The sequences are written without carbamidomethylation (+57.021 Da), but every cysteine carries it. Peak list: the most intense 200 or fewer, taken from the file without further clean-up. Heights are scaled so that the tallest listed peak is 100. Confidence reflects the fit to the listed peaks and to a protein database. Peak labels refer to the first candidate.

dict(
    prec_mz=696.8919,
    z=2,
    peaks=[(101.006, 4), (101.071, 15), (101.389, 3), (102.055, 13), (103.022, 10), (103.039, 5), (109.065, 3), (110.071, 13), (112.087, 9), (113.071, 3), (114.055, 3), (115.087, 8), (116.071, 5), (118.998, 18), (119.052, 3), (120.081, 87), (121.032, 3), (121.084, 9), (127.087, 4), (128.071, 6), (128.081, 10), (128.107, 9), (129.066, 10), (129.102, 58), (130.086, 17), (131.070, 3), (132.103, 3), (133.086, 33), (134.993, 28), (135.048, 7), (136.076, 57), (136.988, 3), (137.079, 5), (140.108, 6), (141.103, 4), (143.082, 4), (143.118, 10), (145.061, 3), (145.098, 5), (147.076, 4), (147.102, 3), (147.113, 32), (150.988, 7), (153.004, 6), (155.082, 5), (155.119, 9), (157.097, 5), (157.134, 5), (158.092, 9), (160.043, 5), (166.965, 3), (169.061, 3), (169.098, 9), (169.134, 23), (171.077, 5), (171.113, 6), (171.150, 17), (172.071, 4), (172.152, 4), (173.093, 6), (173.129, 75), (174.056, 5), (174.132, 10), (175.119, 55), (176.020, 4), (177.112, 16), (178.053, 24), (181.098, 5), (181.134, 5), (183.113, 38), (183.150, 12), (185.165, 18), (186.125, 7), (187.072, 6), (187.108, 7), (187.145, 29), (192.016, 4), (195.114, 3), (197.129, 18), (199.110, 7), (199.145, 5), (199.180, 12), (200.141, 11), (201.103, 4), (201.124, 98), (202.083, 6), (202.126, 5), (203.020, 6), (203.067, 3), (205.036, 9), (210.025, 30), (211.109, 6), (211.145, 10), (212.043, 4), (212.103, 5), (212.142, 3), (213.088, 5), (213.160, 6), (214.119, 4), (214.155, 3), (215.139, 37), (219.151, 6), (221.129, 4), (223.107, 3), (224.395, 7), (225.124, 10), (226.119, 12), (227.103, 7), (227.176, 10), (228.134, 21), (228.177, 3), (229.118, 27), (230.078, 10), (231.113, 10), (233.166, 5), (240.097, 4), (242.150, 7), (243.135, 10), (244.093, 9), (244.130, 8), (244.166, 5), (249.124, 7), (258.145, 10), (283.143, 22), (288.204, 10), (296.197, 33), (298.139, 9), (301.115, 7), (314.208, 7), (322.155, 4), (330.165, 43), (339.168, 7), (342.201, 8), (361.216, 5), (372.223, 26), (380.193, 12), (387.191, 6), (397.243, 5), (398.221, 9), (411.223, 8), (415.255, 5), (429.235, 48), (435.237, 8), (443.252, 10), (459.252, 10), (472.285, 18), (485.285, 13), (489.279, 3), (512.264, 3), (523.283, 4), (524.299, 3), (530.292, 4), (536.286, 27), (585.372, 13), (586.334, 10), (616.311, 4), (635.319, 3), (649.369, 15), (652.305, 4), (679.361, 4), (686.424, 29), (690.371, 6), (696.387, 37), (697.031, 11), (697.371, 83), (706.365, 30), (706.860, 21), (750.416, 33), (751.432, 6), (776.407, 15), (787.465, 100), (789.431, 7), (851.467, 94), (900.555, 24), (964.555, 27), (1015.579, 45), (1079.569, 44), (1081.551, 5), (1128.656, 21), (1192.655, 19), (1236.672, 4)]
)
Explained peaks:
| m/z | ion |
|---|---|
| 112.087 | immonium R-NH3 |
| 158.092 | y1-NH3+ |
| 173.129 | a2+ |
| 174.132 | a2+ isotope |
| 175.119 | y1+ |
| 183.113 | b2-H2O+ |
| 201.124 | b2+ |
| 202.126 | b2+ isotope |
| 296.197 | b3-H2O+ |
| 314.208 | b3+ |
| 322.155 | y2+ |
| 330.165 | internal TLD |
| 342.201 | internal LDI |
| 411.223 | b4-H2O+ |
| 429.235 | b4+ |
| 435.237 | y3+ |
| 443.252 | internal TLDI |
| 472.285 | y4-CH4SO+ |
| 536.286 | y4+ |
| 585.372 | y5-CH4SO+ |
| 649.369 | y5+ |
| 686.424 | y6-CH4SO+ |
| 750.416 | y6+ |
| 787.465 | y7-CH4SO+ |
| 851.467 | y7+ |
| 900.555 | y8-CH4SO+ |
| 964.555 | y8+ |
| 1015.579 | y9-CH4SO+ |
| 1079.569 | y9+ |
| 1128.656 | y10-CH4SO+ |
| 1192.655 | y10+ |
Possible sequences:
#1 VTLDITTLTIM(+15.99)R: 0.99
Mods: oxidation on M11
Chemical formula: C60H109N15O20S
Calculated mass: 1391.7694 Da
Mass error: -0.1 ppm
Bond coverage: 10 of 11
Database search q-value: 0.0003
From protein: 26S proteasome subunit RPT4 (RPT4, P53549)
Taxon: Saccharomyces cerevisiae
Observed mass: 1391.769 Da
Order not shown by the fragments: V1-T2

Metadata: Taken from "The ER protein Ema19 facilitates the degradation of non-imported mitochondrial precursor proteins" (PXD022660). Species listed for the study: Chlamydomonas reinhardtii and Saccharomyces cerevisiae. Conditions of this sample: material: cell lysate; medium: full medium with 2% glucose; extract: GFP-Trap co-immunoprecipitation, on-bead tryptic digest. The digesting enzyme was trypsin. The measurements were made on Q Exactive HF. Note that fragments of known charge are reported as if singly charged.